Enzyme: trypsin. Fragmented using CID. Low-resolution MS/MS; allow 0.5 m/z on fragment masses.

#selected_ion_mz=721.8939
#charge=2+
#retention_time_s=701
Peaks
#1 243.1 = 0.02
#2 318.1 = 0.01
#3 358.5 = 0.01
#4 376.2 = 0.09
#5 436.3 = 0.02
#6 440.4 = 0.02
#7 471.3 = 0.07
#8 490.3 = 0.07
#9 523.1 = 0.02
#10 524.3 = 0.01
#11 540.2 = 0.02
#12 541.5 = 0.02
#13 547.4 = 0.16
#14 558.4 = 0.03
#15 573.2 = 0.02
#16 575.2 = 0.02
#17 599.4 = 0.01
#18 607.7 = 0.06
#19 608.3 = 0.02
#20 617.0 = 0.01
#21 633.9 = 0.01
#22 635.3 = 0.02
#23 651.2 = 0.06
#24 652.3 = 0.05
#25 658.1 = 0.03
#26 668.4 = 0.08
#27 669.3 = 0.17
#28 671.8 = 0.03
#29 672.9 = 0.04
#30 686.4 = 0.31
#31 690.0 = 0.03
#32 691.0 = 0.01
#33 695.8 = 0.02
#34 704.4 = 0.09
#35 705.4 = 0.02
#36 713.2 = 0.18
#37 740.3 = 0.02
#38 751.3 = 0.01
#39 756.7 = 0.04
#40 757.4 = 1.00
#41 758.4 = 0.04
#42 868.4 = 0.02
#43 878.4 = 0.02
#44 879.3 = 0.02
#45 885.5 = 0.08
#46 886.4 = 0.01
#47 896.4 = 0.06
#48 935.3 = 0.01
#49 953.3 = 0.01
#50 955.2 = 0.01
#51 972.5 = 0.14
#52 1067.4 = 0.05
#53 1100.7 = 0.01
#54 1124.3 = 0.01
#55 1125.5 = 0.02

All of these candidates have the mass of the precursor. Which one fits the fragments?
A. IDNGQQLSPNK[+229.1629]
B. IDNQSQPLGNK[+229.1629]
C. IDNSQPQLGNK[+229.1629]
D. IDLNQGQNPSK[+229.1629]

The peptide is IDNQSQPLGNK[+229.1629] (B).

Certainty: 99%
Labelled peaks: y1 (376.2); y2 (490.3); y3 (547.4); y5 (757.4); y6 (885.5); y7 (972.5); b4 (471.3); b5 (558.4); b6 (686.4); b8 (896.4); b10 (1067.4); y5-17 (740.3); b6-18 (668.4); b6-17 (669.3); precursor-18^2+ (713.2); y5 M+1 (758.4); y6 M+1 (886.4)